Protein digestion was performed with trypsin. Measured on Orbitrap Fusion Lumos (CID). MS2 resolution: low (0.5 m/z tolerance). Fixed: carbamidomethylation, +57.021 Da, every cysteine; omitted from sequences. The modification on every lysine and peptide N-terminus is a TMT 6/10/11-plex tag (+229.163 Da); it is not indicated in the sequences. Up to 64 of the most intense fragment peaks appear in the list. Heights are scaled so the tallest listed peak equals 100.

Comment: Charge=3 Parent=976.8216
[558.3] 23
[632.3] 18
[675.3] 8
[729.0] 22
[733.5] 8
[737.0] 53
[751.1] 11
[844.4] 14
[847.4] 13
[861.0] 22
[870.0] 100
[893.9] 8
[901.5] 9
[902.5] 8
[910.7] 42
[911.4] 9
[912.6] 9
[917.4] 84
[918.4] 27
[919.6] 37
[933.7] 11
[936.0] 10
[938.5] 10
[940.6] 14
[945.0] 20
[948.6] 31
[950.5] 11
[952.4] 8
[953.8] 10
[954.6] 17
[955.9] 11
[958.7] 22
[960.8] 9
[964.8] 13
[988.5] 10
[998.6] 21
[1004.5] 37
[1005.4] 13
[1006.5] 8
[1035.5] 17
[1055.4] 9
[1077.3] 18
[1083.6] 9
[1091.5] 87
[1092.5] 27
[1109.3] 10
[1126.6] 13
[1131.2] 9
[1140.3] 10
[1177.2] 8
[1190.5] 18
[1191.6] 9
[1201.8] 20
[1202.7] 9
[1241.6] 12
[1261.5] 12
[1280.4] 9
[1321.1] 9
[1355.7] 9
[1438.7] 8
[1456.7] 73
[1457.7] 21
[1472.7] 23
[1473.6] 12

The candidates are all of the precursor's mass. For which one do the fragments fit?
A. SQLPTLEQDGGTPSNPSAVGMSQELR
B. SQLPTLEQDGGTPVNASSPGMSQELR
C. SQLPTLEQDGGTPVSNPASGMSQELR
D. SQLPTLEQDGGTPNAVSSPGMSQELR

Answer D: SQLPTLEQDGGTPNAVSSPGMSQELR.

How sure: very high
Explained peaks: 632.3 is y5, 917.4 is y8, 1004.5 is y9, 1091.5 is y10, 1190.5 is y11, 1261.5 is y12, 1472.7 is y14, 737.0 is y14++, 844.4 is y17++, 558.3 is b3, 998.6 is b7, 1126.6 is b8, 1241.6 is b9, 1355.7 is b11, 1456.7 is b12, 870.0 is b15++, 919.6 is b16++, 1083.6 is b20++, 1321.1 is b24++, 1177.2 is y23-H2O++, 1438.7 is b12-H2O, 861.0 is b15-H2O++, 910.7 is b16-H2O++, 918.4 is y8 iso1, 1005.4 is y9 iso1, 1092.5 is y10 iso1, 1191.6 is y11 iso1, 1457.7 is b12 iso1, 1473.6 is y14 iso1